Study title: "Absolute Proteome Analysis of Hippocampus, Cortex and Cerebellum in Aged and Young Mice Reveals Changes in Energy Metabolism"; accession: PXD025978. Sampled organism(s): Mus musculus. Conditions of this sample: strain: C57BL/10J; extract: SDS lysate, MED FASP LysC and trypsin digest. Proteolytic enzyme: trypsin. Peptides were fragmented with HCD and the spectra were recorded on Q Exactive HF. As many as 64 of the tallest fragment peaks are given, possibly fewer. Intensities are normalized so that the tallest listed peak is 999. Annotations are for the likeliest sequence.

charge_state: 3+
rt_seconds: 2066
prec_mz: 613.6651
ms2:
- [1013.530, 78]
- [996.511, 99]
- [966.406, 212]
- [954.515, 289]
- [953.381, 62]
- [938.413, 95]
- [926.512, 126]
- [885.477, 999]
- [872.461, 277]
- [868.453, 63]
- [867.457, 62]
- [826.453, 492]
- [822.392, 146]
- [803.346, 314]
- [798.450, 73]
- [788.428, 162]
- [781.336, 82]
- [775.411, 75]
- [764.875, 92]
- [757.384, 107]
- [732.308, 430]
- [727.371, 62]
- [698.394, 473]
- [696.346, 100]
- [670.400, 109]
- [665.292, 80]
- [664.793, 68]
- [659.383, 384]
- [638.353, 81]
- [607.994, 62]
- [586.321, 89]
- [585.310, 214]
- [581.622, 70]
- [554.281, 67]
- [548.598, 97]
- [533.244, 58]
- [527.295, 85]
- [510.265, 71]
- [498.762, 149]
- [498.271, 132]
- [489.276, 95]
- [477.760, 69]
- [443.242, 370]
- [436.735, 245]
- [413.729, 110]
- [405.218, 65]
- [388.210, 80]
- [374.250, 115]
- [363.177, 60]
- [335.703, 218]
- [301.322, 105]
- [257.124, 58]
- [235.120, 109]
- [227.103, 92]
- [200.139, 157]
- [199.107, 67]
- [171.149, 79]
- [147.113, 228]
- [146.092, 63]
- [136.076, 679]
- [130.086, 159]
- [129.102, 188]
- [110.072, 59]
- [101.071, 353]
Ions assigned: 885.477 is y8 | 826.453 is b7 | 698.394 is b6 | 659.383 is y6 | 443.242 is y8^2 | 101.071 is imm(Q) | 954.515 is b8 | 147.113 is y1 | 585.310 is b5 | 129.102 is y1-H2O | 788.428 is y7 | 130.086 is y1-NH3 | 200.139 is a2 | 498.762 is y9-NH3^2 | 498.271 is b4 | 926.512 is a8 | 374.250 is y3 | 413.729 is b7^2 | 670.400 is a6 | 996.511 is y9-NH3 | 489.276 is y4 | 227.103 is int. PE | 1013.530 is y9 | 477.760 is b8^2 | 199.107 is int. PE-CO | 405.218 is b7-NH3^2 | 868.453 is y8-NH3 | 607.994 is precursor-NH3^3 | 257.124 is int. QQ
Assignment: NIRNSLQQPEGIDRAK, 99%
Chemical formula: C76H131N27O26
Error: -1.3 ppm
Intensity explained: 56%
Species: Mus musculus